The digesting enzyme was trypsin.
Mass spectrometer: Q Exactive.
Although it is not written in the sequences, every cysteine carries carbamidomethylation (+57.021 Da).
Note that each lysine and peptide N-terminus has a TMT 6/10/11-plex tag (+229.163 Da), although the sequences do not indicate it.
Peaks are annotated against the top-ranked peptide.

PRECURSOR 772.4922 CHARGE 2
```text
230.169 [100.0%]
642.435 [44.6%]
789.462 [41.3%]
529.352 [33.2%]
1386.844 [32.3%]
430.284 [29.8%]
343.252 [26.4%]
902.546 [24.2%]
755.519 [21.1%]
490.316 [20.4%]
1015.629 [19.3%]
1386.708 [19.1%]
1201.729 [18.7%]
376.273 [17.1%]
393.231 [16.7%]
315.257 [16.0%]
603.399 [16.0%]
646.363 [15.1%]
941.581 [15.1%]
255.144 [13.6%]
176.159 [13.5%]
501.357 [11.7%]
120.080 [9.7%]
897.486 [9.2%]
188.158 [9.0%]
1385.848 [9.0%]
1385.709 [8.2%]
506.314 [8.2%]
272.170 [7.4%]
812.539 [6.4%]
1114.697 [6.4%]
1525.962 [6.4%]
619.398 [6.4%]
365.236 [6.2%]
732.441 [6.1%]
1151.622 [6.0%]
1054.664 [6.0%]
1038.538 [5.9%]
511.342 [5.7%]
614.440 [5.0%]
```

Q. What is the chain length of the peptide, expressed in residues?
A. Number of residues: 10.

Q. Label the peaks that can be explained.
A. y1 = 376.273, y2 = 490.316, y3 = 603.399, y4 = 732.441, y5 = 789.462, y6 = 902.546, y7 = 1015.629, y8 = 1114.697, y9 = 1201.729, b1 = 343.252, b2 = 430.284, b3 = 529.352, b4 = 642.435, b5 = 755.519, b6 = 812.539, b7 = 941.581, b8 = 1054.664, b3-H2O = 511.342, a1 = 315.257, a3 = 501.357, a4 = 614.440, whole tag = 230.169

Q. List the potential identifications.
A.
1. LSVLIGEINK (prob. 0.99)

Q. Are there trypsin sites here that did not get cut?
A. No site was missed.

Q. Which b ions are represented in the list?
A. b1, b2, b3, b4, b5, b6, b7 and b8.

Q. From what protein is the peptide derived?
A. Calponin-homology (CH) domain-containing protein (NEMVEDRAFT_v1g148601, A7T767), residues 66 to 75.

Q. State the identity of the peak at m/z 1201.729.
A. m/z 1201.729 = y9; the last 9 residues (SVLIGEINK), charge 1+.